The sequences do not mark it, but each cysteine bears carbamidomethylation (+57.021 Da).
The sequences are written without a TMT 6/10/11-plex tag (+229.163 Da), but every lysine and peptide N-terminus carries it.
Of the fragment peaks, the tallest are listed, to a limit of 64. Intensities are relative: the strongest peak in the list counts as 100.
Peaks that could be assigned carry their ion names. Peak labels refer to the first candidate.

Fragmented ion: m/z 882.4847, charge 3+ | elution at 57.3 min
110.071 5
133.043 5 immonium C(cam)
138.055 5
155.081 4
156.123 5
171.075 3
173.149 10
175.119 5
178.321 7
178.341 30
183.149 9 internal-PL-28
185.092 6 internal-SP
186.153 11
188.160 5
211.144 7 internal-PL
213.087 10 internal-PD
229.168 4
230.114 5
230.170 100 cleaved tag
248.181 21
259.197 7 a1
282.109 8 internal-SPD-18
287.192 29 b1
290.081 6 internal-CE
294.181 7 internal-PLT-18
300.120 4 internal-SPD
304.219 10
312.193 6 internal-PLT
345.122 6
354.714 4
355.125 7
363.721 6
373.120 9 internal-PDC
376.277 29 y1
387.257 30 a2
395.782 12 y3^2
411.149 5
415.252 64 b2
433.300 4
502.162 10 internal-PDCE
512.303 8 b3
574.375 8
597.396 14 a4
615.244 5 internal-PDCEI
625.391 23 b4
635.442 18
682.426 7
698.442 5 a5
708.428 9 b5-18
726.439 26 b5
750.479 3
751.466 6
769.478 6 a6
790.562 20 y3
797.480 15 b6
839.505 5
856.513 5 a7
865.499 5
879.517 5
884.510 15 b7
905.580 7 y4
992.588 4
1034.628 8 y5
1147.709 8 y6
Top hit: GQPLTASPDCEIIEDGKK
Match probability: 99%
PTMs: only the fixed ones; Calculated monoisotopic mass: 2644.4351 Da; Mass error: -1.1 ppm; Intensity explained: 71%; Cleavages seen: 12 of 17; Organism: Homo sapiens; Neutral mass: 2644.432 Da; Residues whose order the peaks leave open: P8-I12, G16-K17

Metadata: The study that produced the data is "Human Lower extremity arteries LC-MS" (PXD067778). Organism: Homo sapiens. The study screens proteins in lower extremity arteries from patients with type 2 diabetes and from non-diabetic controls to find therapeutic targets for diabetic vascular complications. Three diabetic and three control artery samples, obtained at amputation, were labelled with a 6-plex TMT and measured together in repeated injections. Sample details: material: lower extremity artery. Enzyme used for proteolysis: trypsin. Setup: TripleTOF 5600, HCD.